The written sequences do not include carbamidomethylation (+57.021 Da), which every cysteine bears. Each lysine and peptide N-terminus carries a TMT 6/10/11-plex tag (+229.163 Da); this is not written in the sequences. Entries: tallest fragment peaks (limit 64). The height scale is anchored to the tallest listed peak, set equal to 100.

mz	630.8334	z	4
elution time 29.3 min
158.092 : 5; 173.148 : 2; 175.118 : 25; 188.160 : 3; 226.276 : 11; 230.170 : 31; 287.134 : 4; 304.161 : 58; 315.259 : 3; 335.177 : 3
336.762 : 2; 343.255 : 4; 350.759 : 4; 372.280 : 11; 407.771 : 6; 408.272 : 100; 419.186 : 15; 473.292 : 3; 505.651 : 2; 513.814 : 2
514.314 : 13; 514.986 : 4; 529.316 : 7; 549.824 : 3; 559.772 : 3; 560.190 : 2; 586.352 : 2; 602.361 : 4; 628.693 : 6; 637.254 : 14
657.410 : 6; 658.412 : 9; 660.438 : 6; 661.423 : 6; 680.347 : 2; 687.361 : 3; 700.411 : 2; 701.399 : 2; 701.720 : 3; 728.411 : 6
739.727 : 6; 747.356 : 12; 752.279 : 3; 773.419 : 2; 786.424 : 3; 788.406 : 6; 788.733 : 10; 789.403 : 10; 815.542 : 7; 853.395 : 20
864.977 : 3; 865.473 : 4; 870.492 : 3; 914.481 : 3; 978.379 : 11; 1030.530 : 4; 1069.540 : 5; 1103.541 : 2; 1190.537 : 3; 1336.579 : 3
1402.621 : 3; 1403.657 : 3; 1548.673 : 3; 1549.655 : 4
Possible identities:
1. IKDPDASKPEDW(diox)DER (fairly confident)
Molecular formula: C101[13C]12H177N24[15N]3O37 | Theoretical neutral mass: 2519.3112 Da | Mass error: -2.7 ppm | Share of listed intensity explained: 67% | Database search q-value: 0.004 | Source protein: Calreticulin (CALR, P27797) | Location: 208-222 | Measured neutral mass: 2519.304 Da
Marked peaks: 158.092 y_1-NH3; 175.118 y_1; 230.170 cleaved tag; 287.134 y_2-NH3; 304.161 y_2; 315.259 a_1; 343.255 b_1; 350.759 b_2++; 408.272 b_3++; 419.186 y_3; 473.292 int KD; 514.314 b_5++; 514.986 b_8+++; 628.693 b_11+++; 637.254 y_4; 728.411 int PDASK; 739.727 b_13+++; 747.356 y_10++; 752.279 y_5; 815.542 b_3; 853.395 y_12++; 978.379 y_7

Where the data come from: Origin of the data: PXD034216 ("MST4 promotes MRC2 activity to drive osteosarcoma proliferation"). The sample analysed here came from Homo sapiens. Protein digestion was performed with trypsin. The instrument in this experiment was Orbitrap Fusion; ions were fragmented by HCD.